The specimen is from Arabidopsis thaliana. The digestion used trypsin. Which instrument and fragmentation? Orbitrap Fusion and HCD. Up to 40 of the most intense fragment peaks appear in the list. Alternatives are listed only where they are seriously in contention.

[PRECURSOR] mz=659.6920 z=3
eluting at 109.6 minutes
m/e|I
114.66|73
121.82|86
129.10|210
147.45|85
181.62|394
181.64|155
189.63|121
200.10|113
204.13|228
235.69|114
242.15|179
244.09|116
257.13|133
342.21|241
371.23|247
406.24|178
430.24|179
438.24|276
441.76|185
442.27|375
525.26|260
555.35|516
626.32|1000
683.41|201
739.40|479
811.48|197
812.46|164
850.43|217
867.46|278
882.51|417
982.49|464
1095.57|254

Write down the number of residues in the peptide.
It has 18 residues.

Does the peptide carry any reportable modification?
Negative.

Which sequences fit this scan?
KEIALQQALDQITSSFGK
Est. probability: 0.99

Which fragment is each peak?
y1-18	129.10
int QA	200.10
y2	204.13
int LQ	242.15
int DQ	244.09
int QQ	257.13
b6^2	342.21
b3	371.23
b7^2	406.24
y4	438.24
b8^2	441.76
b4	442.27
y5	525.26
b5	555.35
y6	626.32
b6	683.41
y7	739.40
y8-17	850.43
y8	867.46
b8	882.51
y9	982.49
y10	1095.57

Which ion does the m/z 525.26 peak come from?
The ion y5 gives the peak at m/z 525.26; it corresponds to the last 5 residues (SSFGK), charge 1+.